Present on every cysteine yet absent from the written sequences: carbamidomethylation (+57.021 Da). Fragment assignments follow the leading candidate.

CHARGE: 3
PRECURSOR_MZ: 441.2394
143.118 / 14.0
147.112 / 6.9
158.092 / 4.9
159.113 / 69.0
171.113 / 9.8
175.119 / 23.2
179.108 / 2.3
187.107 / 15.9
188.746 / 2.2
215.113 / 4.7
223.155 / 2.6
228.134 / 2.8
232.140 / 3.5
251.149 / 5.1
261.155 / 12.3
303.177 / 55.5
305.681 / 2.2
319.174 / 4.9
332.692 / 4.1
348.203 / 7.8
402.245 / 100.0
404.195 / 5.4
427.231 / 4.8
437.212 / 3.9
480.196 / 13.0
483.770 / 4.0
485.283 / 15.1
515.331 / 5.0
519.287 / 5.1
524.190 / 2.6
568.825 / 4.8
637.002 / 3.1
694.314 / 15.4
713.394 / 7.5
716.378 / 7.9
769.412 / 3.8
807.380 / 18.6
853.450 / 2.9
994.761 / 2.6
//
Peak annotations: {"y1 +R": 175.119, "y2 +G": 232.140, "y3 +A": 303.177, "y4 +V": 402.245, "y5 +I": 515.331, "b3 +IPH": 348.203, "b7": 807.380, "b7++": 404.195, "y1-NH3": 158.092, "y2-NH3": 215.113, "int. VA-CO": 143.118, "int. VA": 171.113, "int. HI-CO": 223.155, "int. VAG": 228.134, "int. HI": 251.149, "int. HIAD": 437.212}
Plausible peptides:
#1 IPHIADCIVAGR: firm
Calculated monoisotopic mass: 1320.6972 Da | Residues the ladder does not order: I1-H3, I4-C7

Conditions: The sample derives from Caenorhabditis elegans. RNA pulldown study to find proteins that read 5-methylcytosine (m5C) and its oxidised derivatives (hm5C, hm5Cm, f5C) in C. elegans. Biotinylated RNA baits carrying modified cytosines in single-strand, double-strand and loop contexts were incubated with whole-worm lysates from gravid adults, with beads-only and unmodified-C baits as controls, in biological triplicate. Experimental condition: material: whole worm lysate, RNA bait pulldown; time: gravid adult; medium: NGM plates with E. coli HB101. The peptides result from digestion with trypsin. The data come from Q Exactive. Multiply charged fragments may be listed at their singly charged m/z, since the data were charge-deconvoluted.